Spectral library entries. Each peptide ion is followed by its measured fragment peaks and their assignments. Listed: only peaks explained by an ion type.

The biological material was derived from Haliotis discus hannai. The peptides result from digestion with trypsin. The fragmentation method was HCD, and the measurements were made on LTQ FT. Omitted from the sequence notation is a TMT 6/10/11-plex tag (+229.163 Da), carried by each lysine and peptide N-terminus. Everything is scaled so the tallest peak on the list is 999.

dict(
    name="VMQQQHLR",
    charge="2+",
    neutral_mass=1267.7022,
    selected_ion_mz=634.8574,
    peaks={158.092: (80, "y1-NH3+"), 175.119: (521, "y1+"), 230.170: (999, "cleaved tag"), 271.176: (69, "y2-NH3+"), 288.202: (98, "y2+"), 301.244: (251, "a1+"), 329.238: (266, "b1+"), 408.235: (119, "y3-NH3+"), 425.261: (62, "y3+"), 460.279: (182, "b2+"), 491.260: (103, "b6++"), 553.319: (39, "y4+"), 560.342: (43, "a3+"), 588.336: (187, "b3+"), 626.343: (76, "precursor-NH3++"), 681.377: (60, "y5+"), 688.401: (57, "a4+"), 716.395: (203, "b4+"), 809.434: (76, "y6+"), 816.458: (59, "a5+"), 844.454: (334, "b5+"), 940.476: (248, "y7+"), 953.516: (52, "a6+"), 981.515: (90, "b6+")}
)
Confidence: almost certain

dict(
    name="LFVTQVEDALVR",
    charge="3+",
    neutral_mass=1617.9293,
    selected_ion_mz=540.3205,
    peaks={120.081: (348, "immonium F"), 158.092: (135, "y1-NH3+"), 175.119: (628, "y1+"), 187.071: (81, "int(DA)"), 230.113: (98, "int(TQ)"), 230.170: (999, "cleaved tag"), 257.161: (157, "y2-NH3+"), 274.187: (147, "y2+"), 315.259: (238, "a1+"), 343.254: (971, "b1+"), 458.308: (789, "y4+"), 462.327: (99, "a2+"), 490.323: (912, "b2+"), 561.395: (82, "a3+"), 573.335: (441, "y5+"), 589.390: (496, "b3+"), 672.427: (239, "b4-H2O+"), 684.367: (102, "y6-H2O+"), 690.437: (110, "b4+"), 702.378: (455, "y6+"), 801.445: (155, "y7+"), 818.495: (157, "b5+")}
)
Confidence: highly likely

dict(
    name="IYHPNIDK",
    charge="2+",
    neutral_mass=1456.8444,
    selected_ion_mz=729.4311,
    peaks={212.103: (62, "int(PN)"), 230.170: (999, "cleaved tag"), 235.119: (32, "int(HP)"), 273.134: (41, "int(YH-CO)"), 301.129: (87, "int(YH)"), 315.259: (260, "a1+"), 325.186: (31, "int(PNI)"), 343.254: (491, "b1+"), 376.275: (590, "y1+"), 440.213: (46, "int(PNID)"), 478.322: (87, "a2+"), 491.302: (123, "y2+"), 506.317: (444, "b2+"), 604.386: (77, "y3+"), 615.381: (229, "a3+"), 643.376: (256, "b3+"), 701.404: (44, "y4-NH3+"), 718.429: (80, "y4+"), 815.481: (619, "y5+"), 854.468: (31, "b5+"), 952.540: (49, "y6+"), 1082.583: (39, "b7+"), 1115.604: (52, "y7+")}
)
Confidence: almost certain